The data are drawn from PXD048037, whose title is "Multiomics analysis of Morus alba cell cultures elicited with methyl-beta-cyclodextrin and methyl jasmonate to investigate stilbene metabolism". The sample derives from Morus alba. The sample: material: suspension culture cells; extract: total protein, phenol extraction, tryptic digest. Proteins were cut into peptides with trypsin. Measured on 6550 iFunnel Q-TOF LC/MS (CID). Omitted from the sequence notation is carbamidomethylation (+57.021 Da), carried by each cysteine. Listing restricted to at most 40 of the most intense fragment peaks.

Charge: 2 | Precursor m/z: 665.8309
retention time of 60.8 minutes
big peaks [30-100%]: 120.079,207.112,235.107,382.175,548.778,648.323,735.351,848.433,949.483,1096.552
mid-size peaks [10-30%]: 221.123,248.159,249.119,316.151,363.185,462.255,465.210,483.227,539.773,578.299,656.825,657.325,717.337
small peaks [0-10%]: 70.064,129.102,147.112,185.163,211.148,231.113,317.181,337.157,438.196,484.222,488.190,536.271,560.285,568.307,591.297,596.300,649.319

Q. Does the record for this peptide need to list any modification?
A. No, nothing to report.

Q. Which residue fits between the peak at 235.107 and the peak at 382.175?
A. With a residue mass of 147.068, phenylalanine (F) matches the gap of 147.068.

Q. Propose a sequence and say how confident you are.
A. SFFTLSGEVDTK [confident]

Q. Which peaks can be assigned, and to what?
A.
y1 147.112
y2 248.159
y3 363.185
y4 462.255
y5 591.297
y6 648.323
y7 735.351
y8 848.433
y9 949.483
y10 1096.552
y10(2+) 548.778
b2 235.107
b3 382.175
b4 483.227
b5 596.300
y1-18 129.102
y6-17(2+) 316.151
y7-18 717.337
y10-18(2+) 539.773
b4-18 465.210
b5-18 578.299
a2 207.112
a5 568.307
prec-18(2+) 656.825
prec-17(2+) 657.325
imm(F) 120.079

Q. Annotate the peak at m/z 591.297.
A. At m/z 591.297: y5, corresponding to the last 5 residues (EVDTK), charge 1+.